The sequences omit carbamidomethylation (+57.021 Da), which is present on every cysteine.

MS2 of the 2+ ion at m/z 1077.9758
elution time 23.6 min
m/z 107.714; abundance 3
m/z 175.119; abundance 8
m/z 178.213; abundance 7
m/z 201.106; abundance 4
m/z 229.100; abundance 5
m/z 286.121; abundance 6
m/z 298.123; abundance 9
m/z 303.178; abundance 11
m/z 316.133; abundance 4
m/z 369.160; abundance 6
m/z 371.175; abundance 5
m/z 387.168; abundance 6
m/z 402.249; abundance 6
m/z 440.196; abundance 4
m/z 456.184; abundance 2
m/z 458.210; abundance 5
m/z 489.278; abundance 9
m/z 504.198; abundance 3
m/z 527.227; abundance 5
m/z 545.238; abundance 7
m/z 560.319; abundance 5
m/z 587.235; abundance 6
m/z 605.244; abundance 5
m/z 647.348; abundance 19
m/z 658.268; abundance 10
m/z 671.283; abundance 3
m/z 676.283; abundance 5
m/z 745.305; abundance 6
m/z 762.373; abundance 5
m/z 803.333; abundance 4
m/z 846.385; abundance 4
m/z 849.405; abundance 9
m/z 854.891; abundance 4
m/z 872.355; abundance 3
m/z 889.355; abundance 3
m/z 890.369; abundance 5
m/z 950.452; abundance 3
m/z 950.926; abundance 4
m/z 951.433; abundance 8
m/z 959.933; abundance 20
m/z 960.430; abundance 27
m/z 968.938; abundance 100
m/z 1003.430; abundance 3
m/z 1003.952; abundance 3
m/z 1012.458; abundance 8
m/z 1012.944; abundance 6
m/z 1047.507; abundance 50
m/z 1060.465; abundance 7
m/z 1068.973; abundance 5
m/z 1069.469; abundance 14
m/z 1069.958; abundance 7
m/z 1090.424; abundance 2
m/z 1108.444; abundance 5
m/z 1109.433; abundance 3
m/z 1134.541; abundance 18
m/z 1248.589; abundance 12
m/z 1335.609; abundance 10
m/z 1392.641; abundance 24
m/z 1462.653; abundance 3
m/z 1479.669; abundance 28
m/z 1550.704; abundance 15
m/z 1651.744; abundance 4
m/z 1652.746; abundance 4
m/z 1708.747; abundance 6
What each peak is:
* 175.119 = y1 +R
* 303.178 = y2 +Q
* 402.249 = y3 +V
* 489.278 = y4 +S
* 560.319 = y5 +A
* 647.348 = y6 +S
* 762.373 = y7 +D
* 849.405 = y8 +S
* 950.452 = y9 +T
* 1047.507 = y10 +P
* 1134.541 = y11 +S
* 1248.589 = y12 +N
* 1335.609 = y13 +S
* 1392.641 = y14 +G
* 1479.669 = y15 +S
* 1550.704 = y16 +A
* 1651.744 = y17 +T
* 854.891 = y18^2 +G
* 968.938 = y20^2 +PM
* 1012.458 = y21^2 +S
* 316.133 = b3 +MSP
* 504.198 = b5 +MG
* 605.244 = b6 +T
* 676.283 = b7 +A
* 1108.444 = b12
* 1462.653 = y15-NH3
* 846.385 = y18-NH3^2
* 959.933 = y20-H2O^2
* 960.430 = y20-NH3^2
* 1003.952 = y21-NH3^2
* 298.123 = b3-H2O
* 587.235 = b6-H2O
* 658.268 = b7-H2O
* 745.305 = b8-H2O
* 889.355 = b10-H2O
* 1090.424 = b12-H2O
* 1068.973 = precursor-H2O^2
* 1069.469 = precursor-NH3^2
* 201.106 = int(PM-CO)
* 229.100 = int(PM)
* 286.121 = int(PMG)
* 387.168 = int(PMGT)
* 458.210 = int(PMGTA)
* 545.238 = int(PMGTAS)
* 1012.944 = y21^2+i
* 1069.958 = precursor-NH3^2+i
* 1109.433 = b12+i
* 1652.746 = y17+i
Likeliest peptide: MSPMGTASGSNSPTSDSASVQR (99%)
Modified residues: none; Monoisotopic mass: 2153.9317 Da; Mass error: +2.5 ppm; Bonds covered: 21 of 21; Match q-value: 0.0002; Precursor neutral mass: 2153.937 Da; Order not fixed by the main ion series: none

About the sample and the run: Sample conditions: run type: standard; material: synthetic tryptic peptide pool. Measured on Orbitrap Fusion ETD (HCD). These are synthetic peptides, not a digest.